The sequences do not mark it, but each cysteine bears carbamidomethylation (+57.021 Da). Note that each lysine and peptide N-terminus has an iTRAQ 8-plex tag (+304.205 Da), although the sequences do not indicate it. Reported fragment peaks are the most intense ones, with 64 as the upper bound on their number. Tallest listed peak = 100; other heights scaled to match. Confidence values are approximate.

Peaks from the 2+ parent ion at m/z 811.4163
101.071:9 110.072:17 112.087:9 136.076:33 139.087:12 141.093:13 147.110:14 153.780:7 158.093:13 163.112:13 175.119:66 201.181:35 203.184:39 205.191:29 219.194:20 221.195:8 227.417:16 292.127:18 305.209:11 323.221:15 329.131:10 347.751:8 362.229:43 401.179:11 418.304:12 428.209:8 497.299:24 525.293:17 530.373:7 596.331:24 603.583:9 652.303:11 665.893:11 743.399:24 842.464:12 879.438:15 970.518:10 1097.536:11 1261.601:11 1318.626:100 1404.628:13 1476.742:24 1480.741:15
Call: GYAFVQYANER
Confidence: 0.99
Molecular formula: C67[13C]7H108N19[15N]O21 | Precursor mass error: -1.4 ppm | Cleavages seen: 7 of 10 | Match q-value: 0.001 | Neutral mass: 1620.818 Da
Fragment matches:
175.119	y1 +R
652.303	y5
879.438	y7 +VQ
1097.536	y9 +AF
362.229	b1 +G
525.293	b2 +Y
596.331	b3 +A
743.399	b4 +F
842.464	b5 +V
970.518	b6 +Q
158.093	y1-NH3
401.179	y3-NH3
497.299	a2
101.071	imm. Q
112.087	imm. R-NH3
136.076	imm. Y
305.209	intact tag

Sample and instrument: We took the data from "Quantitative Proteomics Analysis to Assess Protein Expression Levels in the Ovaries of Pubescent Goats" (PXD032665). This one is from Capra hircus. Enzyme: trypsin. Analysis was carried out on Q Exactive HF.